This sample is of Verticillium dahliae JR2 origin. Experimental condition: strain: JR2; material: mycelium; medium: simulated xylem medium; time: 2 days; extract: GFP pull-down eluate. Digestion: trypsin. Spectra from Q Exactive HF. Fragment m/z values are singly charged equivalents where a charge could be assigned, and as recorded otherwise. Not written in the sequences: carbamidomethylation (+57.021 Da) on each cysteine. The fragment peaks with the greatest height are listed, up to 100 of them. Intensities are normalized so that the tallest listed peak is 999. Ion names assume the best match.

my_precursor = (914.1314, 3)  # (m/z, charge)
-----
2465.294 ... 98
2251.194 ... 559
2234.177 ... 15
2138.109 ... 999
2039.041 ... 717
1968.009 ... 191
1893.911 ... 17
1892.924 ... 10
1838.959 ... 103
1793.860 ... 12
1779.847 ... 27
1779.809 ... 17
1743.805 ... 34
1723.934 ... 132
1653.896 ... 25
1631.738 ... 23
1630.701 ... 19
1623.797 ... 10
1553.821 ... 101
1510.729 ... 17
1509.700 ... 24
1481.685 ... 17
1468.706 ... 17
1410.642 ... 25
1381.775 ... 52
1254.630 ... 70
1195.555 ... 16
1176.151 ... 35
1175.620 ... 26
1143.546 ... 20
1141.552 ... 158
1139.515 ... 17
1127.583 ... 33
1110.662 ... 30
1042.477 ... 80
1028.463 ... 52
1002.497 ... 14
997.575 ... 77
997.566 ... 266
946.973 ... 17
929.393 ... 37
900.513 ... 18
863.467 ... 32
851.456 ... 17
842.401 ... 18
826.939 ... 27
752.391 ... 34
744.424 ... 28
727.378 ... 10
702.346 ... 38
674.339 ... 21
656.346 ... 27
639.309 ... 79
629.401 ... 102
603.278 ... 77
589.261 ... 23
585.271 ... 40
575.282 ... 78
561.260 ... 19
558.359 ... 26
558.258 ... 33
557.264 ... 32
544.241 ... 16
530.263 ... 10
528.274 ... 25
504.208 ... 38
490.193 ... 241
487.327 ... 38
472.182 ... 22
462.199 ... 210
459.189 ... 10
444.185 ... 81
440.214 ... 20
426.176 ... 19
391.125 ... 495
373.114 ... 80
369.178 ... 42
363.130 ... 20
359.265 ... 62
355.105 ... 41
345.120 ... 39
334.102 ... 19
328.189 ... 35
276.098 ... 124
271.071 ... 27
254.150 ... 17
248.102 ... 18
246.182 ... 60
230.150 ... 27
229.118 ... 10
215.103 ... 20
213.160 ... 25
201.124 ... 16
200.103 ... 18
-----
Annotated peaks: 246.182 (y2+) | 359.265 (y3+) | 487.327 (y4+) | 558.359 (y5+) | 629.401 (y6+) | 744.424 (y7+) | 900.513 (y9+) | 997.566 (y10+) | 1110.662 (y11+) | 1381.775 (y13+) | 1553.821 (y15+) | 1723.934 (y17+) | 1838.959 (y18+) | 1968.009 (y19+) | 2039.041 (y20+) | 2138.109 (y21+) | 2251.194 (y22+) | 1175.620 (y23++) | 2465.294 (y24+) | 276.098 (b2+) | 391.125 (b3+) | 490.193 (b4+) | 603.278 (b5+) | 702.346 (b6+) | 1743.805 (b16+) | 2234.177 (y22-NH3+) | 373.114 (b3-H2O+) | 472.182 (b4-H2O+) | 585.271 (b5-H2O+) | 248.102 (a2+) | 363.130 (a3+) | 462.199 (a4+) | 575.282 (a5+) | 200.103 (AQ internal) | 201.124 (DI-CO internal) | 213.160 (VI internal) | 215.103 (DV internal) | 229.118 (DI internal) | 254.150 (PGV internal) | 328.189 (DVI internal) | 334.102 (W(+31.99)D internal) | 369.178 (PGVD internal) | 440.214 (PGVDA internal) | 444.185 (GDRD internal)
Sequences that fit:
* GW(+31.99)DVIVAEDAVGDRDIPGVDAAQLVK | 90%
PTMs: dioxidation on W2 | Mass error: +0.3 ppm | Matched intensity: 78% | Backbone bonds with an ion: 19 of 25